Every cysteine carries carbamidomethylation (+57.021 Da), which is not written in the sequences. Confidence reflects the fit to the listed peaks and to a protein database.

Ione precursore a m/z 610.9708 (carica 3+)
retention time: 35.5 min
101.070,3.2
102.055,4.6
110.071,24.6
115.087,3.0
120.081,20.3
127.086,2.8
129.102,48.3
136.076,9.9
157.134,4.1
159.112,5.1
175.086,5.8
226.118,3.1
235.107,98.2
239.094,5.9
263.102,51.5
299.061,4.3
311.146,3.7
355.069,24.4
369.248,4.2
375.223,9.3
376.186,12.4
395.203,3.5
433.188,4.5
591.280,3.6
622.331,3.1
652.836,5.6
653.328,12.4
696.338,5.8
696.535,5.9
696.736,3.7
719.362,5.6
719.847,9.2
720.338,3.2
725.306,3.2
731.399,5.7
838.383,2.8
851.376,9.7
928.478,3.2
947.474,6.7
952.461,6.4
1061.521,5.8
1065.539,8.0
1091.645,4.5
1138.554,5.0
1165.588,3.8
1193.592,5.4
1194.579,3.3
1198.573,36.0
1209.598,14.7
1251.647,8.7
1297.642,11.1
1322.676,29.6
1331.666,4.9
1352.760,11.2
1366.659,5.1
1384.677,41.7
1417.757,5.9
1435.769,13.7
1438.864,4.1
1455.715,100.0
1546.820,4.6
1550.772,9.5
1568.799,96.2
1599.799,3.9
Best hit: DFLASVHNTDNNKKLD - very high, 99%
Chemical formula: C78H123N23O28
Calculated monoisotopic mass: 1829.8908 Da
Error: -0.1 ppm
Share of listed intensity explained: 61%
Backbone bonds with an ion: 9 of 15
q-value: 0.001
Protein match: Monoacylglycerol lipase ABHD6 (ABHD6, Q9BV23)
Protein's organism: Homo sapiens
Residues the ladder does not order: D1-F2, T9-D10, N11-K13, K14-D16
Assignments: 375.223 = y3; 731.399 = y6; 947.474 = y8; 1061.521 = y9; 1198.573 = y10; 1297.642 = y11; 1384.677 = y12; 1455.715 = y13; 1568.799 = y14; 263.102 = b2; 376.186 = b3; 591.280 = y10-NH3^2; 1366.659 = y12-H2O; 719.362 = y13-H2O^2; 1550.772 = y14-H2O; 235.107 = a2; 395.203 = internal ASVH; 110.071 = imm(H); 120.081 = imm(F)

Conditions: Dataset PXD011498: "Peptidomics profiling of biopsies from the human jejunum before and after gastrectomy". Sample source (organism): Homo sapiens. Recorded for this sample: material: jejunum biopsy tissue; extract: peptides, guanidine HCl homogenate, acetonitrile precipitation, HLB solid phase extraction, reduced and alkylated. Data were acquired on peptides that had not been treated with a protease. Tandem mass spectra were obtained on Q Exactive.